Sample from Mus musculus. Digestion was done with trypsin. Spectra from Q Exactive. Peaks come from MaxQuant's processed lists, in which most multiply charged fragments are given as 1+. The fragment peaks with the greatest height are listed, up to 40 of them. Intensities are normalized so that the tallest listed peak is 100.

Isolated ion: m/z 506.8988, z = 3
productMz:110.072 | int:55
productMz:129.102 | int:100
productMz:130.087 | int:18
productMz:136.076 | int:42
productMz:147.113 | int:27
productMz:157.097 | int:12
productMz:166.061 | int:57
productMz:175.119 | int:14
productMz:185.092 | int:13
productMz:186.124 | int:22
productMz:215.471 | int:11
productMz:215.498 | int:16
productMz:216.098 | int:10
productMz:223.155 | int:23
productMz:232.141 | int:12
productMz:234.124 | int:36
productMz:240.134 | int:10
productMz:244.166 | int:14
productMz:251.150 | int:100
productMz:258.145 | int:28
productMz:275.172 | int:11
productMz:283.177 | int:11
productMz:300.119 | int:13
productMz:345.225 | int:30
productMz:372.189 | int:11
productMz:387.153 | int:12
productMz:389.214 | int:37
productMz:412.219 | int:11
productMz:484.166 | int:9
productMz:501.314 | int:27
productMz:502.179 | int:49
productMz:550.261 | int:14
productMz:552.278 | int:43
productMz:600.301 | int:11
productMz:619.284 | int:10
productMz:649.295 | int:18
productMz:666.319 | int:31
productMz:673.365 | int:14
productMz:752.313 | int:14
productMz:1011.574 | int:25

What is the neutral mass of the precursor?
M = (m/z − 1.00728) × 3 = 1517.675 Da.

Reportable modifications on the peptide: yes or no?
None.

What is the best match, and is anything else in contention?
IHPSDSDTNYNQK [secure]

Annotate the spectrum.
110.072 (imm H) | 129.102 (y(1)-H2O) | 130.087 (y(1)-NH3) | 136.076 (imm Y) | 147.113 (y(1)) | 157.097 (internal PS-CO) | 185.092 (internal PS) | 216.098 (internal TN) | 223.155 (a(2)) | 251.150 (b(2)) | 258.145 (y(2)-NH3) | 275.172 (y(2)) | 300.119 (internal PSD) | 372.189 (y(3)-NH3) | 387.153 (internal PSDS) | 389.214 (y(3)) | 502.179 (internal PSDSD) | 550.261 (b(5)) | 552.278 (y(4)) | 619.284 (b(6)-H2O) | 649.295 (y(5)-NH3) | 666.319 (y(5)) | 752.313 (b(7))

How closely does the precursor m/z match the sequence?
The mass error is -0.1 ppm, as the calculated m/z is 506.8988.

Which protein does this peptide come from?
Ig heavy chain V region 102 (P01750), residues 70 to 82; the same sequence is also encoded elsewhere (other genes: 8).